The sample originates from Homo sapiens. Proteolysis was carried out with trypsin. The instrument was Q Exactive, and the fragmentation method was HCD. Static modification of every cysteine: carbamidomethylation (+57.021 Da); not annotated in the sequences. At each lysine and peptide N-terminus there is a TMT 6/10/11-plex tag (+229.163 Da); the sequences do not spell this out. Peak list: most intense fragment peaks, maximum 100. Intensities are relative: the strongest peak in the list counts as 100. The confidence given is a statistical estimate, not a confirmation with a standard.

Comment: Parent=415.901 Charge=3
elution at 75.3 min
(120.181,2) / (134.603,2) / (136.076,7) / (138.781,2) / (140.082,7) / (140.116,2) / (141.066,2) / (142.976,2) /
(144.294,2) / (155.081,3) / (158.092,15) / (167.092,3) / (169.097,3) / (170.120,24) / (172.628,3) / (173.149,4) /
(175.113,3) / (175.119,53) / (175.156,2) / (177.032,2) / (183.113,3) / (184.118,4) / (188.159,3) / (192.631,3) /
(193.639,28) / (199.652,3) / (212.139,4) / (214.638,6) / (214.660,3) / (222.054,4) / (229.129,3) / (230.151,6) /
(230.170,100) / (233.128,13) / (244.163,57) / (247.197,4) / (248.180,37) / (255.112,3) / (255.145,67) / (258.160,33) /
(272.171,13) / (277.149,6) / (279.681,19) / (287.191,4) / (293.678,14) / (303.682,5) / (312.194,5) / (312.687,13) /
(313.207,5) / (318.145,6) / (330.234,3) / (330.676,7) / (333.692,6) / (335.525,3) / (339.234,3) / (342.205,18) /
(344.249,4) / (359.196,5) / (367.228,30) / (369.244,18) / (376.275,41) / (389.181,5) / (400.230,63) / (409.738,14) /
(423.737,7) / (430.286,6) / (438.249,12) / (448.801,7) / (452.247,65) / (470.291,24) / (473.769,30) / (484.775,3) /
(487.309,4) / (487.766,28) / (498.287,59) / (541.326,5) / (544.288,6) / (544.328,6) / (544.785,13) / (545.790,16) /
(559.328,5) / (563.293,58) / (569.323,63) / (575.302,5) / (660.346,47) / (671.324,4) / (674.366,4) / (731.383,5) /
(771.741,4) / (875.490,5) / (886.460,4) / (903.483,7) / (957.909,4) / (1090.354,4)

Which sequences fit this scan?
REAPYGAPR [almost certain, 99%]

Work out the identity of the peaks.
mz,ion
136.076,immonium Y
158.092,y1-NH3
169.097,int AP
175.119,y1
193.639,b1++
230.170,cleaved tag
255.145,y2-NH3
258.160,b2++
272.171,y2
293.678,b3++
318.145,int PYG
330.676,y6++
333.692,b4-NH3++
342.205,b4++
389.181,int APYG
400.230,y4
423.737,b5++
452.247,b6++
487.766,b7++
498.287,b2-NH3
563.293,y5
569.323,b3-NH3
660.346,y6
731.383,y7
875.490,a6
886.460,b6-NH3
903.483,b6

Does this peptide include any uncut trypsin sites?
The count is 1, after R1.

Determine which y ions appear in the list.
y1, y2, y4, y5, y6 and y7.

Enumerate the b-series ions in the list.
b1, b2, b3, b4, b5, b6 and b7.